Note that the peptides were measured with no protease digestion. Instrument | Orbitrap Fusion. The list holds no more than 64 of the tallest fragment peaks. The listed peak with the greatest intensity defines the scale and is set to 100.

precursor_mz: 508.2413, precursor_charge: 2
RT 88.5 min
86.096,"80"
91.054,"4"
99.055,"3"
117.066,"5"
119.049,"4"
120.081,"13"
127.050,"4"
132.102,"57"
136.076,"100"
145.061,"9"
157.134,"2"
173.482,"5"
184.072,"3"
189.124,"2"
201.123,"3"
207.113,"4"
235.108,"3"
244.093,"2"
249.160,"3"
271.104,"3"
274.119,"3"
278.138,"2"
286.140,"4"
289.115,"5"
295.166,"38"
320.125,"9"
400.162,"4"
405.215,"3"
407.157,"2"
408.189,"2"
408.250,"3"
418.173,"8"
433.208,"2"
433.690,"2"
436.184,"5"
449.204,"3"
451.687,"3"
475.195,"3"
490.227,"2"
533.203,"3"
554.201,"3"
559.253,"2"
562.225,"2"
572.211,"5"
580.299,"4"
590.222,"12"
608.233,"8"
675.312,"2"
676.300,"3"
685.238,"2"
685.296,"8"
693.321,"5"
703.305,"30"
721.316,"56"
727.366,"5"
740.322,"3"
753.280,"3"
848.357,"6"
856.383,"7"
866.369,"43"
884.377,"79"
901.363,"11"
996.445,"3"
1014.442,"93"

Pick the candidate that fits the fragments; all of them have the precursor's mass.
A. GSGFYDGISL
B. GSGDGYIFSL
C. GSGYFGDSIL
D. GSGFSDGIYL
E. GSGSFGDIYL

E, i.e. GSGSFGDIYL. Count the b and y ions that match: 3 for A, 3 for B, 3 for C, 9 for D and 11 for E.

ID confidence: secure, 99%
Identified fragments:
86.096	imm L/I
117.066	a2
120.081	imm F
127.050	b2-H2O
132.102	y1
136.076	imm Y
145.061	b2
184.072	b3-H2O
207.113	internal SF-CO
235.108	internal SF
271.104	b4-H2O
286.140	internal GDI
289.115	b4
295.166	y2
320.125	internal FGD
407.157	internal SFGD
408.189	a5
408.250	y3
418.173	b5-H2O
433.208	internal FGDI
436.184	b5
449.204	internal GDIY
475.195	b6-H2O
580.299	y5
590.222	b7-H2O
608.233	b7
693.321	a8
703.305	b8-H2O
721.316	b8
727.366	y6
856.383	a9
866.369	b9-H2O
884.377	b9